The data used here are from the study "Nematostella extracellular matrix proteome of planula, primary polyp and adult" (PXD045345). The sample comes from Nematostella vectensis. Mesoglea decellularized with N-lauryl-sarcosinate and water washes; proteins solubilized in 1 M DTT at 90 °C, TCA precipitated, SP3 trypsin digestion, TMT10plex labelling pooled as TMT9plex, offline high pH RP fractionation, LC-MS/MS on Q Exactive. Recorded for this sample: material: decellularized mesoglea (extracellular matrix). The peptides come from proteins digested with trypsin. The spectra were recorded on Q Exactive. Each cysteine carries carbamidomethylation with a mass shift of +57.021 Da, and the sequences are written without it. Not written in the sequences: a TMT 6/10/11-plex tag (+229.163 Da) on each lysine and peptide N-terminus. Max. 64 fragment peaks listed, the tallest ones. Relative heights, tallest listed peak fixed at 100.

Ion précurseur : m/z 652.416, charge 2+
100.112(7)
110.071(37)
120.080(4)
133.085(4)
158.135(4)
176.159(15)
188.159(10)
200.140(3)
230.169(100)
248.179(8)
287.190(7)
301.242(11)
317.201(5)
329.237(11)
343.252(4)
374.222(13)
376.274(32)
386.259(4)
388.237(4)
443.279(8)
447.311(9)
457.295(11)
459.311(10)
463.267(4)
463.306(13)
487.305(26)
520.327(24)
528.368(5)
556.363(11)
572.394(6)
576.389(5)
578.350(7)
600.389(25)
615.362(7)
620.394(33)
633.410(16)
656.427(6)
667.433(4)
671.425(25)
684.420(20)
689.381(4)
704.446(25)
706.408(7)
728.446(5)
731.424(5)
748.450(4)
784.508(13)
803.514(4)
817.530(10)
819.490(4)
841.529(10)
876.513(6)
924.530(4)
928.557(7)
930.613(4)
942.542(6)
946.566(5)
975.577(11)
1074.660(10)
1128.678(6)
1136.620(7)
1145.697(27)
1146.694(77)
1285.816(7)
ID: GSLIALGSK, probability 90%
Mods: only the fixed ones
Calculated monoisotopic mass: 1302.8277 Da
Cleavages seen: 8 of 8
Protein match: Enhancer of mRNA-decapping protein 4 WD40 repeat region domain-containing protein (NEMVEDRAFT_v1g108233, A7S824)
Assignments: 230.169 intact tag, 376.274 y1, 487.305 b3, 600.389 b4, 671.425 b5, 704.446 y5, 520.327 y3, 633.410 y4, 784.508 b6, 374.222 b2, 463.306 y2, 457.295 y7-NH3^2, 817.530 y6, 459.311 a3, 841.529 b7, 287.190 b1, 928.557 b8, 572.394 a4, 930.613 y7